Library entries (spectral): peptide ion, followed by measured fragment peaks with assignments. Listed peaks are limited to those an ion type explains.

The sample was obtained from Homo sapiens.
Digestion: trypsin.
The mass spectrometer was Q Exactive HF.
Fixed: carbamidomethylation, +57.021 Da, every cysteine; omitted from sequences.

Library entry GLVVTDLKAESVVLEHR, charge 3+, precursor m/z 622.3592
143.118; 100 a2
171.113; 14 b2
175.119; 62 y1
242.187; 22 a3
270.181; 16 b3
298.141; 25 int VTD-H2O
312.178; 46 y2
316.150; 20 int VTD
441.220; 22 y3
554.305; 37 y4
575.317; 12 y10-H2O++
584.327; 13 y10++
653.375; 36 y5
839.477; 31 y7
968.525; 24 y8
1026.591; 16 b10
1039.554; 90 y9
1167.647; 26 y10
How sure: very strong